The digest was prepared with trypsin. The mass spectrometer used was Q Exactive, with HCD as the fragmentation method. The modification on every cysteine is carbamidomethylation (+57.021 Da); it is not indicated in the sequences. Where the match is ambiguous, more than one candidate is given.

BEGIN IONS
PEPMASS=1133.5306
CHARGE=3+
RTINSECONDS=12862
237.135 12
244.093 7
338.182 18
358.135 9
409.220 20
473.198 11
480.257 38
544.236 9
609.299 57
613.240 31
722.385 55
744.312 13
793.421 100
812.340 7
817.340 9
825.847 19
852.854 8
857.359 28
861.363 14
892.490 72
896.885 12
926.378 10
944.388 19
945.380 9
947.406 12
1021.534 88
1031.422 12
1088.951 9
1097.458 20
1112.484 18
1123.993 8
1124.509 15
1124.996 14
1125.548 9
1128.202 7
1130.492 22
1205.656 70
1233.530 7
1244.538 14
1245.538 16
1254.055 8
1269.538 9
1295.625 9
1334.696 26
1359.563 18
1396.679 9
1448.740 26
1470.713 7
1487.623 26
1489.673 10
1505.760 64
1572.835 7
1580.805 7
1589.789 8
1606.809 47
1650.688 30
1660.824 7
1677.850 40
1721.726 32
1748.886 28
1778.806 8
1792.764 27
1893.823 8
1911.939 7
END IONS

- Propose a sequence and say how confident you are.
  VHSECPFSSVNDQYAATGNEALEVAIEAAYR [confident]

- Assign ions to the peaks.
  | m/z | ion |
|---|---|
| 793.421 | y7 |
| 1021.534 | y9 |
| 892.490 | y8 |
| 1205.656 | y11 |
| 1505.760 | y14 |
| 609.299 | y5 |
| 722.385 | y6 |
| 1606.809 | y15 |
| 1677.850 | y16 |
| 480.257 | y4 |
| 1721.726 | b15 |
| 613.240 | b5 |
| 1650.688 | b14 |
| 1748.886 | y17 |
| 857.359 | b7 |
| 1792.764 | b16 |
| 1334.696 | y12 |
| 1487.623 | b13 |
| 1448.740 | y13 |
| 1130.492 | b10 |
| 409.220 | y3 |
| 1097.458 | b20^2 |
| 825.847 | b14^2 |
| 944.388 | b8 |
| 338.182 | y2 |
| 1112.484 | b10-18 |
| 1359.563 | b12 |
| 1245.538 | b23-17^2 |
| 861.363 | b15^2 |
| 1244.538 | b11 |
| 744.312 | b13^2 |
| 237.135 | b2 |
| 1031.422 | b9 |
| 896.885 | b16^2 |
| 947.406 | b17^2 |
| 926.378 | b8-18 |
| 1088.951 | b20-17^2 |
| 817.340 | b14-17^2 |
| 358.135 | int. NDQ |
| 852.854 | b15-17^2 |
| 1893.823 | b17 |
| 1589.789 | y15-17 |
| 1254.055 | b23^2 |
| 1660.824 | y16-17 |
| 1911.939 | y18 |
| 244.093 | int. DQ |

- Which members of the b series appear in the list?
  b2, b5, b7, b8, b9, b10, b11, b12, b13, b14, b15, b16, b17, b20 and b23.

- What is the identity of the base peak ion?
  The peak at m/z 793.421 belongs to y7, i.e. the last 7 residues (AIEAAYR), charge 1+.

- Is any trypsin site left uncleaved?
  Zero missed sites.